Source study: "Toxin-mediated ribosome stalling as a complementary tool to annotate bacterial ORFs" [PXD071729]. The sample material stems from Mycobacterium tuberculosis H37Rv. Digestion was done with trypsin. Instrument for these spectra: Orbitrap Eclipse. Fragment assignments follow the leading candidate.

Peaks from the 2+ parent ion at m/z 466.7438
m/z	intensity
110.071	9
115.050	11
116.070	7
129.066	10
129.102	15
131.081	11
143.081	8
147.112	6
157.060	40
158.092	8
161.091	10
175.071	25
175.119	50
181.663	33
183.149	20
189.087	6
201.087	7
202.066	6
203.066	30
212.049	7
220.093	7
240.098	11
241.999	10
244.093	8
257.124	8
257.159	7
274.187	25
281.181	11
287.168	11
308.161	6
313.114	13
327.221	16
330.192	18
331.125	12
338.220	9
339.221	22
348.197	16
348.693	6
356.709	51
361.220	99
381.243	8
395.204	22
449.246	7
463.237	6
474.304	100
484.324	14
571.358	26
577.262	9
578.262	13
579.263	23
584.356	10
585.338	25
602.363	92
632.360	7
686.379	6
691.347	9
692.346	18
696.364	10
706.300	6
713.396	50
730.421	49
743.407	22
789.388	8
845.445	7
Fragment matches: 175.119 = y1 | 274.187 = y2 | 361.220 = y3 | 474.304 = y4 | 602.363 = y5 | 730.421 = y6 | 845.445 = y7 | 203.066 = b2 | 331.125 = b3 | 158.092 = y1-NH3 | 257.159 = y2-NH3 | 584.356 = y5-H2O | 585.338 = y5-NH3 | 713.396 = y6-NH3 | 356.709 = y6-H2O²⁺ | 313.114 = b3-H2O | 175.071 = a2 | 244.093 = internal DQ | 257.124 = internal QQ
Assignment: SDQQLSVR
Assignment confidence: 99%
Share of listed intensity explained: 54%
Source protein: Nucleotide-binding protein Rv1421 (Rv1421, P9WFQ3)
Position in protein: 285-292
Protein's organism: Mycobacterium tuberculosis
Order taken from the database: none